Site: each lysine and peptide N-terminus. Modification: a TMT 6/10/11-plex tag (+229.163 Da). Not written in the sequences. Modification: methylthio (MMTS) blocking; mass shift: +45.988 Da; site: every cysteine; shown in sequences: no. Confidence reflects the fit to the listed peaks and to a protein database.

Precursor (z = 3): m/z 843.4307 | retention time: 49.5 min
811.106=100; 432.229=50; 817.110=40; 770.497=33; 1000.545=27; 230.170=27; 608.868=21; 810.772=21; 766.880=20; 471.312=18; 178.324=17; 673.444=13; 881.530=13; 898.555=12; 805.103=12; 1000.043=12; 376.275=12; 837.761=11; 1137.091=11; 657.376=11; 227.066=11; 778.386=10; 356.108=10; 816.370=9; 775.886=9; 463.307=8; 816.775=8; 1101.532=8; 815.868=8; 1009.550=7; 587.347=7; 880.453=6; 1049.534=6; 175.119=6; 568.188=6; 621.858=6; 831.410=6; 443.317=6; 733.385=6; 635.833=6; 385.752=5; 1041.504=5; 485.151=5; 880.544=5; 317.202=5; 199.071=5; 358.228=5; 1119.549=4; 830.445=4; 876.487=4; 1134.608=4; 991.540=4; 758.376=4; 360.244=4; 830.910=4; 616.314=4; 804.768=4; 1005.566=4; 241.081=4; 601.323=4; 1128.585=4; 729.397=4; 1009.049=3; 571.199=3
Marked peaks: 376.275: y(1)+ +K | 463.307: y(2)+ +S | 673.444: y(4)+ +PL | 770.497: y(5)+ +P | 385.752: y(5)++ | 898.555: y(6)+ +Q | 317.202: b(1)+ +S | 432.229: b(2)+ +D | 616.314: b(4)+ +PS | 729.397: b(5)+ +L | 830.445: b(6)+ +T | 601.323: b(9)++ +SQR | 815.868: b(12)++ +S(+79.97)FD | 880.544: y(6)-H2O+ | 881.530: y(6)-NH3+ | 1000.043: y(16)-H3PO4++ | 635.833: b(10)-H3PO4++ | 766.880: b(12)-H3PO4++ | 830.910: b(13)-H3PO4++ | 810.772: parent-H3PO4+++ | 837.761: parent-NH3+++ | 230.170: tag ion | 816.370: b(12)++ isotope | 831.410: b(13)-H3PO4++ isotope | 1000.545: y(16)-H3PO4++ isotope
Candidates, best first: {"SDPSLTSQRS(+79.97)FDQPPLSK": "85%", "SDPSLTS(+79.97)QRSFDQPPLSK": "10%"}
The fragments leave the site open.
Calculated monoisotopic mass: 2527.2725 Da
Error: -0.9 ppm
Intensity explained: 44%
Cleavages seen: 11 of 17
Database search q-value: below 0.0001
Order not shown by the fragments: P3-S4, S7-R9, S10-D12, P15-L16

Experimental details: The sample was prepared from Mus musculus. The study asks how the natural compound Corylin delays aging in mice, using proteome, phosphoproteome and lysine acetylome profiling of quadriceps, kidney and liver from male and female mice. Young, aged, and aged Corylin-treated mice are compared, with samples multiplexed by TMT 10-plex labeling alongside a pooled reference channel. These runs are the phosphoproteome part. Sample conditions: strain: C57BL/6J; material: quadriceps muscle; extract: TiO2 phosphopeptide enrichment (acetyl-lysine flow-through); sex: female; mixed groups: young, aged, aged + Corylin, pooled reference. Digestion protease: trypsin. The instrument used was Orbitrap Fusion Lumos.